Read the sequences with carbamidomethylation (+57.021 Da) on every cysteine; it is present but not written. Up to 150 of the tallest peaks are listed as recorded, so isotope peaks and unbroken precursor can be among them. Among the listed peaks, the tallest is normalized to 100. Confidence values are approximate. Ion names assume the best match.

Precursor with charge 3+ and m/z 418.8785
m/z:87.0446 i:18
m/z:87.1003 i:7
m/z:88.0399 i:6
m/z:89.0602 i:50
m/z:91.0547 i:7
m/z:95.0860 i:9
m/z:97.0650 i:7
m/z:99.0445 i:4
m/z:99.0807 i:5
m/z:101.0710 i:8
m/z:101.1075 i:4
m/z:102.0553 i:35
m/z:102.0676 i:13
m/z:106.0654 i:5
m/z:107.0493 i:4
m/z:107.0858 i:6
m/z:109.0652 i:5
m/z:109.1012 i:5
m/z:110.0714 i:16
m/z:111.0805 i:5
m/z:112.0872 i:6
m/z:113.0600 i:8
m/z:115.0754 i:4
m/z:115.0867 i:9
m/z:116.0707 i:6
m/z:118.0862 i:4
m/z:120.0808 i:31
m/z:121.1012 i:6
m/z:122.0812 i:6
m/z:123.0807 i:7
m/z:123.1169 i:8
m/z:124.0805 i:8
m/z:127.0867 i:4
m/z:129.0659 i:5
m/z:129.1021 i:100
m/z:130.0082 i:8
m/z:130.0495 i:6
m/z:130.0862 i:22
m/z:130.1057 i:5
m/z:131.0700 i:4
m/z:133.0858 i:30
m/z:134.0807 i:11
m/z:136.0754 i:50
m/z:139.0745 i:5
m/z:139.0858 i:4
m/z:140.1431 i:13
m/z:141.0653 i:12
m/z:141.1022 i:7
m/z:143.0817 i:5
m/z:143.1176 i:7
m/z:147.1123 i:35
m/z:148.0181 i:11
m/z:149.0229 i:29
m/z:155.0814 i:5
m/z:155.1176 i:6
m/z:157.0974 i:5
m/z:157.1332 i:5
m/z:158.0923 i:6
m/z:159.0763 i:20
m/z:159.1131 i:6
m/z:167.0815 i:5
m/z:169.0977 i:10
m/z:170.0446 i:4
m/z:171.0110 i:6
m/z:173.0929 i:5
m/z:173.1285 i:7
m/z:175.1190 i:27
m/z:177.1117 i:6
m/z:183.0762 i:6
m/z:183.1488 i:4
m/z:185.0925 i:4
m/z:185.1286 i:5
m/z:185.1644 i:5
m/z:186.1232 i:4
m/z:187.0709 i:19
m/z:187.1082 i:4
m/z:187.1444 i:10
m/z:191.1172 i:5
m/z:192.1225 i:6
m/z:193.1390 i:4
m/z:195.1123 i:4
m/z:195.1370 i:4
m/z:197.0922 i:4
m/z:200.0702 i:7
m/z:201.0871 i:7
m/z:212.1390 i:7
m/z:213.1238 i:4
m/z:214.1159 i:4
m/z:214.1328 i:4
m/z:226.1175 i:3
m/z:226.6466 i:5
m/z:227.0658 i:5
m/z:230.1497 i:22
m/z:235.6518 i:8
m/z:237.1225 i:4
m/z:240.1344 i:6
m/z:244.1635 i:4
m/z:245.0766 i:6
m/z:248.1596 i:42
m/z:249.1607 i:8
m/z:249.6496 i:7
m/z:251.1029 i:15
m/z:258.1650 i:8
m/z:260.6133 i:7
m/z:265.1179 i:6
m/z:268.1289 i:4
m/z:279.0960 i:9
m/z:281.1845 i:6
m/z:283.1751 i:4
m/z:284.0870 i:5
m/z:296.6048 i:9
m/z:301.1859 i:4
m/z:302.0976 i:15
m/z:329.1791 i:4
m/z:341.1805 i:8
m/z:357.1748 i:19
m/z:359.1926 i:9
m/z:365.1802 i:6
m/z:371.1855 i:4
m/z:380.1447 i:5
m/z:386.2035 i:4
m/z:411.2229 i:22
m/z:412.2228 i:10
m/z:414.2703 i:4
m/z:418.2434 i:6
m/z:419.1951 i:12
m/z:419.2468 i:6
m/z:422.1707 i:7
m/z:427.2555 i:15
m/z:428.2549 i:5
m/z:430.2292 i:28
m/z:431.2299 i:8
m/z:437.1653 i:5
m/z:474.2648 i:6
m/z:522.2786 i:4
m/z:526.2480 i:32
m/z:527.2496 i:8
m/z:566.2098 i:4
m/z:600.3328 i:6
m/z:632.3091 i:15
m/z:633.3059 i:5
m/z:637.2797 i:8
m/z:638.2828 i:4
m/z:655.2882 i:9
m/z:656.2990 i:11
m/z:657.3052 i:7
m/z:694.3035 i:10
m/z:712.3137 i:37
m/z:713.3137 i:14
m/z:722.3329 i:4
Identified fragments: 147.11 = y1, 248.16 = y2, 411.22 = y3, 526.25 = y4, 655.29 = y5, 712.31 = y6, 230.15 = b2, 359.19 = b3, 430.23 = b4, 600.33 = b6, 129.10 = y1-H2O, 130.09 = y1-NH3, 116.07 = y2-NH3++, 637.28 = y5-H2O, 694.30 = y6-H2O, 212.14 = b2-H2O, 213.12 = b2-NH3, 341.18 = b3-H2O, 284.09 = GED-H2O internal, 302.10 = GED internal, 329.18 = KEA internal, 380.14 = DYT internal, 88.04 = imm D, 101.11 = imm K, 102.06 = imm E, 136.08 = imm Y, 249.16 = y2 13C, 412.22 = y3 13C, 431.23 = b4 13C, 527.25 = y4 13C, 638.28 = y5-H2O 13C, 713.31 = y6 13C
Rank 1: TKEALGEDYTK - firm, 99%
Error: -0.2 ppm; Intensity explained: 38%; Cleavages seen: 9 of 10; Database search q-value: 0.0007; Protein match: Ribosomal RNA small subunit methyltransferase A (ksgA, A0R3D9); Organism: Mycolicibacterium smegmatis

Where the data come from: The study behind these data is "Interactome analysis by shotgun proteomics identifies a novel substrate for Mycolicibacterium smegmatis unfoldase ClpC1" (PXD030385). The sample originates from Mycolicibacterium smegmatis MC2 155. Sample conditions: strain: MC2155; treatment: anti-FLAG co-immunoprecipitation. Proteins were proteolysed with trypsin. Run on Q Exactive.